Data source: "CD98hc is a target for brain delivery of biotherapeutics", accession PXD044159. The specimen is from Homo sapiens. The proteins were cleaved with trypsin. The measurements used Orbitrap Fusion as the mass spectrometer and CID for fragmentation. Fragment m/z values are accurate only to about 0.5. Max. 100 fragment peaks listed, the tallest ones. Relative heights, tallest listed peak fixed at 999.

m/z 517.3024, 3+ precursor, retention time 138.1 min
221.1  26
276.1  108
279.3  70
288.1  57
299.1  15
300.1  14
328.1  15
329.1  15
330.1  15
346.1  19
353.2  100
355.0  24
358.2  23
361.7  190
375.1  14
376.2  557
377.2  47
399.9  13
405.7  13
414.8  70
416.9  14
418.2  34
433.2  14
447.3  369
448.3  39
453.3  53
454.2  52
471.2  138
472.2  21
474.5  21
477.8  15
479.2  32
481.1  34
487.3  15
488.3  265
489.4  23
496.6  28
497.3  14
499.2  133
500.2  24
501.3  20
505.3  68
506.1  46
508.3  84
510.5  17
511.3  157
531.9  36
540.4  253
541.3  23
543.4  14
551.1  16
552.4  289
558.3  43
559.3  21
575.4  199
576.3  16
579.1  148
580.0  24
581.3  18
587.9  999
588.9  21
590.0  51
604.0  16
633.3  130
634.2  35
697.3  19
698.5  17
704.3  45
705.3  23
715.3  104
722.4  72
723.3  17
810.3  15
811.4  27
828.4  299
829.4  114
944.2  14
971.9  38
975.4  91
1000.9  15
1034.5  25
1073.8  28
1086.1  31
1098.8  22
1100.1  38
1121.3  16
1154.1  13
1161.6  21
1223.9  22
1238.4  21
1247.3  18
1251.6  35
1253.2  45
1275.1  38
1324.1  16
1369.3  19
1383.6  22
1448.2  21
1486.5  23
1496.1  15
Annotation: y1 (376.2) | y2 (447.3) | y3 (575.4) | y3(2+) (288.1) | y4 (722.4) | y4(2+) (361.7) | y5(2+) (418.2) | y7(2+) (540.4) | y8(2+) (590.0) | b5 (471.2) | b7 (715.3) | b8 (828.4) | b8(2+) (414.8) | b9 (975.4) | b9(2+) (488.3) | b10(2+) (552.4) | b11(2+) (587.9) | y3-17 (558.3) | y8-17 (1161.6) | b6-18(2+) or b6-17(2+) (276.1) | precursor-18(3+) (511.3) | y1 13C (377.2) | y2 13C (448.3) | b5 13C (472.2) | y3-17 13C (559.3) | y3 13C (576.3) | y4 13C (723.3) | b8 13C (829.4)
Rank 1: QSGVVPFIFQAK[TMT6plex]
How sure: 99%
Calculated mass: 1548.8867 Da
Precursor error: -0.9 ppm
Intensity explained: 67%
Protein match: Collagen alpha-3(VI) chain (COL6A3, P12111)
Order taken from the database: Q1-V4, P6-F7